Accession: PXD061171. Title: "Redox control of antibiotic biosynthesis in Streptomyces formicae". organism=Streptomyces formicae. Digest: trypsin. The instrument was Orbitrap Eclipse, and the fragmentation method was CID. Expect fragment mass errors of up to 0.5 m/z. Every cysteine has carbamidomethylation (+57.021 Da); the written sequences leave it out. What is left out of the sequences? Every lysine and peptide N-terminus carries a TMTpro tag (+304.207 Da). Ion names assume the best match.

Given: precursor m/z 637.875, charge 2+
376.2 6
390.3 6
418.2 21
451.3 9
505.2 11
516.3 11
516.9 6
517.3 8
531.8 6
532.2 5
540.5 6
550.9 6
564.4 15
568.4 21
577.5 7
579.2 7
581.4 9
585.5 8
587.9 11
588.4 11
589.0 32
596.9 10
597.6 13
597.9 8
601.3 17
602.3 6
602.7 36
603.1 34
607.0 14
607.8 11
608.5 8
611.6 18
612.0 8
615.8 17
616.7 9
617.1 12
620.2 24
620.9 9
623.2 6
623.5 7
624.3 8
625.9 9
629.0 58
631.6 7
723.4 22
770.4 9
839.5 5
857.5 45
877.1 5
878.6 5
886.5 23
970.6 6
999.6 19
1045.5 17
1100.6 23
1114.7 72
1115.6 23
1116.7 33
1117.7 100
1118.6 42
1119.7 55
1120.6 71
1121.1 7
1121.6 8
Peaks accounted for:
ion	m/z
y5	623.5
y6	770.4
y7	857.5
b1	418.2
b2	505.2
b4	723.4
b5	886.5
b6	999.6
b7	1100.6
y7-H2O	839.5
a1	390.3
prec-H2O^2	629.0
Matches:
* ISFAYLTR, secure
Mods: only the fixed ones | Elemental formula: C54[13C]7H96N12[15N]2O15 | Calculated monoisotopic mass: 1273.7355 Da | Share of listed intensity explained: 22% | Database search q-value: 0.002 | Taxon: Streptomyces formicae